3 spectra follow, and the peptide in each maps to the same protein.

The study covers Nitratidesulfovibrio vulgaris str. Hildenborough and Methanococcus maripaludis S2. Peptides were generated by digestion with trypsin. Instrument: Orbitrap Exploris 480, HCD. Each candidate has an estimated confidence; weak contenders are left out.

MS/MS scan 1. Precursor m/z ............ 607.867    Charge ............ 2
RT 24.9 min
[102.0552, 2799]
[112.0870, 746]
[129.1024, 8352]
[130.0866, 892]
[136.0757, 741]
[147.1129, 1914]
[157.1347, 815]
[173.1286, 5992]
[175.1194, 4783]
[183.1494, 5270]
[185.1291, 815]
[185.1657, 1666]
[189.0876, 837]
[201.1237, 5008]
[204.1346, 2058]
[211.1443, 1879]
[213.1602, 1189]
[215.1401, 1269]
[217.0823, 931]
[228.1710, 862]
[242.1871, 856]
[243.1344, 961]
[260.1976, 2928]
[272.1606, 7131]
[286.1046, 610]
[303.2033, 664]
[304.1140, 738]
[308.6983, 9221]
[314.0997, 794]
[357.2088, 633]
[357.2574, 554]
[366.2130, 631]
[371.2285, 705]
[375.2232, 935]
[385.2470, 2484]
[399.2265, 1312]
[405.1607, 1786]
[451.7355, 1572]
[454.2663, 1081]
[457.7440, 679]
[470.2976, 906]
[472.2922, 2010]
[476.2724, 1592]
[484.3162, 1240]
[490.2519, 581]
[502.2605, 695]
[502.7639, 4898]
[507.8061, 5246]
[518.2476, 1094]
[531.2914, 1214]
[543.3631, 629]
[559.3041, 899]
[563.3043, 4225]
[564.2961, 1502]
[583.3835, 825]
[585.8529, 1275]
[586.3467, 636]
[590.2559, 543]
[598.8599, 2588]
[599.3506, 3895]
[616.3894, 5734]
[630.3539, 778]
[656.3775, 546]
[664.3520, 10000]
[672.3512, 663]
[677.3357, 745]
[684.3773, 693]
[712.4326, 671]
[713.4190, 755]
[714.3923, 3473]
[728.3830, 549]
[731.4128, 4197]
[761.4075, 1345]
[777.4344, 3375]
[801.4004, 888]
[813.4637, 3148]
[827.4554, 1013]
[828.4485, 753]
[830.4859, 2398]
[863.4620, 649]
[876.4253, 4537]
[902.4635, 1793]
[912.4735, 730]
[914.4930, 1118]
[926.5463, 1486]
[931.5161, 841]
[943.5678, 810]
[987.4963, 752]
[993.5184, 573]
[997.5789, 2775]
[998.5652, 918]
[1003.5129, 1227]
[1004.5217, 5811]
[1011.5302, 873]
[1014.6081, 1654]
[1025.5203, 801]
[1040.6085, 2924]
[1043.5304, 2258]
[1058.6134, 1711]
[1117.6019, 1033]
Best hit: SIALVDTALRR
Confidence: 0.99
Annotated peaks: y5(2+) = 308.6983 | b3 = 272.1606 | a2 = 173.1286 | y5 = 616.3894 | y9(2+) = 507.8061 | b2 = 201.1237 | y1 = 175.1194 | y6 = 731.4128 | y6-NH3 = 714.3923 | y7-NH3 = 813.4637 | b10 = 1040.6085 | y9-NH3 = 997.5789 | p-H2O(2+) = 598.8599 | b4 = 385.2470 | y7 = 830.4859 | y8(2+) = 472.2922 | int LV-CO = 185.1657 | y9 = 1014.6081 | y8-NH3 = 926.5463 | int ALVD = 399.2265 | b5 = 484.3162 | int LV = 213.1602 | int DT = 217.0823 | int DT-CO = 189.0876 | int IA-CO = 157.1347 | int IA = 185.1291 | y8 = 943.5678 | R-NH3 immonium = 112.0870 | y6-H2O(2+) = 357.2088 | y6(2+) = 366.2130
Likely interfering peptide: VKELLEDSEITSTDIK (3+), giving y1 = 147.1129 | b2 = 228.1710 | y2 = 260.1976 | y3 = 375.2232 | b4 = 470.2976 | y4 = 476.2724 | y5 = 563.3043 | b5 = 583.3835 | y6 = 664.3520 | y7 = 777.4344 | b7 = 827.4554 | y9 = 993.5184 | b9 = 1043.5304

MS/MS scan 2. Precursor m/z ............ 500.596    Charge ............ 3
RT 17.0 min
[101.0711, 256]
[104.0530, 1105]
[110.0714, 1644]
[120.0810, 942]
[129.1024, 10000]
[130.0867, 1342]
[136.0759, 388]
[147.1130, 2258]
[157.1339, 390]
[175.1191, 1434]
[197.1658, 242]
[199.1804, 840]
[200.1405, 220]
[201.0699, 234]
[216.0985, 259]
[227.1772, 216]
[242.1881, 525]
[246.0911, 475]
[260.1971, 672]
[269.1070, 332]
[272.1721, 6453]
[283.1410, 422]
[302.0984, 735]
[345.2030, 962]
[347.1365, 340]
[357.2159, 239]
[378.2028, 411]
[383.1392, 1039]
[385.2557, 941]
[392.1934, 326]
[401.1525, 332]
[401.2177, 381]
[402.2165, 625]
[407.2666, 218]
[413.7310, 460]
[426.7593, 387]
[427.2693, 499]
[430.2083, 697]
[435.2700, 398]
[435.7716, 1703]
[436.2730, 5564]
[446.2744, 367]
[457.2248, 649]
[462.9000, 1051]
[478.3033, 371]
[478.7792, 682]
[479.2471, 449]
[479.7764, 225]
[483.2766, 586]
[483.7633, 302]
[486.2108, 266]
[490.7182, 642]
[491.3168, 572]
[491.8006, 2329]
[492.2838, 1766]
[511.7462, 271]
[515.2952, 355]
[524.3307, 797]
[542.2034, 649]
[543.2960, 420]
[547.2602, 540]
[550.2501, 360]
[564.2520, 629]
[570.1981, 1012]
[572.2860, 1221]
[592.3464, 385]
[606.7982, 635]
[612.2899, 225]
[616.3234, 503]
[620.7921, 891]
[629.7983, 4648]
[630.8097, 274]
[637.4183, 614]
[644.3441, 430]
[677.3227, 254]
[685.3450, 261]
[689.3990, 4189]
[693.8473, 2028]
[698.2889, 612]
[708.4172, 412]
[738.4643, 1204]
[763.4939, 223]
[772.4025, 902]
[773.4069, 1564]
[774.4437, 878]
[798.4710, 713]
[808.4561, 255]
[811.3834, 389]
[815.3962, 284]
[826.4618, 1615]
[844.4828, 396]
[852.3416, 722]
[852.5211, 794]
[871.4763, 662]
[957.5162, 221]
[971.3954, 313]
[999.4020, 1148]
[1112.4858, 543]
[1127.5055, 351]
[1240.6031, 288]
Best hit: LKDGEMHPNAFIK
Confidence: 0.99
Annotated peaks: y1-H2O = 129.1024 | y11(2+) = 629.7983 | y6 = 689.3990 | y1 = 147.1130 | y12(2+) = 693.8473 | H immonium = 110.0714 | y7 = 826.4618 | y1-NH3 = 130.0867 | y10(2+) = 572.2860 | M immonium = 104.0530 | y12(3+) = 462.9000 | y6(2+) = 345.2030 | F immonium = 120.0810 | b11(2+) = 620.7921 | int DGE = 302.0984 | int PNAF = 430.2083 | y2 = 260.1971 | b10(2+) = 547.2602 | b2 = 242.1881 | y7(2+) = 413.7310 | int PNA = 283.1410 | int PNAFI = 543.2960 | b7 = 811.3834 | y5 = 592.3464 | y4 = 478.3033 | b9(2+) = 511.7462 | b3 = 357.2159 | y3 = 407.2666

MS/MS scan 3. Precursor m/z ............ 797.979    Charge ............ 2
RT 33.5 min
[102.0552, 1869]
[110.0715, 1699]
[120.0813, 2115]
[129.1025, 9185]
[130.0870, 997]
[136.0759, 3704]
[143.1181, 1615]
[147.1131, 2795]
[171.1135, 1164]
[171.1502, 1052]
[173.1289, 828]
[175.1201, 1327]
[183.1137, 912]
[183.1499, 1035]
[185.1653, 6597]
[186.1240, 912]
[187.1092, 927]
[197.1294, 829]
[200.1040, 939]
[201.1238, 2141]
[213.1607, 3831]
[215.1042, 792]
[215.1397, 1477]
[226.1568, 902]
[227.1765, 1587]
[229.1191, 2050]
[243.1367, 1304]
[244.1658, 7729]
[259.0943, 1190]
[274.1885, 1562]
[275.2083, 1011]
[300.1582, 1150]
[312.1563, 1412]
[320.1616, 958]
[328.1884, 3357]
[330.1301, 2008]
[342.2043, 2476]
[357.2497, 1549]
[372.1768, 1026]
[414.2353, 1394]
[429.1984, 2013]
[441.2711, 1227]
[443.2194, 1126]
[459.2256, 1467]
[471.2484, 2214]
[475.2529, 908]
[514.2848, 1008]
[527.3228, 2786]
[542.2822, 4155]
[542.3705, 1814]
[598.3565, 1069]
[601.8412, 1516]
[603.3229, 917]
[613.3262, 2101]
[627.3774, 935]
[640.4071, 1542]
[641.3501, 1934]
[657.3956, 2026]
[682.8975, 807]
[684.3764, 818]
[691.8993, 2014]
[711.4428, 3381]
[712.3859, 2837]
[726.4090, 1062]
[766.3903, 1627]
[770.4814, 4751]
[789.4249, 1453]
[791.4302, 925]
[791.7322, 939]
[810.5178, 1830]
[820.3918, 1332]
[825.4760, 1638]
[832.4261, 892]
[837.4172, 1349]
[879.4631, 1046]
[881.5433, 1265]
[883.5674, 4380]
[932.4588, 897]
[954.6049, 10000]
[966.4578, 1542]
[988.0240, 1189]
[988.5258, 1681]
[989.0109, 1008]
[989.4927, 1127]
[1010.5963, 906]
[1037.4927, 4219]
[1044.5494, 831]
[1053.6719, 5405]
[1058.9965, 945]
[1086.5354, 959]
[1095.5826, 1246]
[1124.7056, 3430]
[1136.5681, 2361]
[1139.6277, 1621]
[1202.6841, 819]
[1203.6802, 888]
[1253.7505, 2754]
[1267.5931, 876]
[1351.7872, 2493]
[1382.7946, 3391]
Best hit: VIEEAVAIIDGKIPK
Confidence: 0.99
Annotated peaks: y9 = 954.6049 | y1-H2O = 129.1025 | y2 = 244.1658 | a2 = 185.1653 | y10 = 1053.6719 | y7 = 770.4814 | y8 = 883.5674 | b5 = 542.2822 | b2 = 213.1607 | y11 = 1124.7056 | y13 = 1382.7946 | b7 = 712.3859 | y1 = 147.1131 | y12 = 1253.7505 | b13 = 1351.7872 | b3 = 342.2043 | b4 = 471.2484 | int ID-CO = 201.1238 | int ID = 229.1191 | y6 = 657.3956 | y13(2+) = 691.8993 | int EEAV = 429.1984 | int EEA = 330.1301 | b6 = 641.3501 | E immonium = 102.0552 | y5 = 542.3705 | b8 = 825.4760 | int AV-CO = 143.1181 | int II = 227.1765 | y3 = 357.2497 | int IE-CO = 215.1397 | int IDGK = 414.2353 | int IE = 243.1367 | int EE = 259.0943 | int AV = 171.1135 | int EAV = 300.1582 | int IEE = 372.1768 | y1-NH3 = 130.0870 | y12(2+) = 627.3774 | int GK = 186.1240 | y2-H2O = 226.1568 | y13-H2O(2+) = 682.8975

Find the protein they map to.
ATP/GTP-binding site motif A (P-loop) (MMP0755, Q6LZ74, Methanococcus maripaludis).

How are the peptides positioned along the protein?
VIEEAVAIIDGKIPK (180-194), SIALVDTALRR (429-439), LKDGEMHPNAFIK (580-592).

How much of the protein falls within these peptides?
The peptides include 39 of the 604 residues of the protein (6%).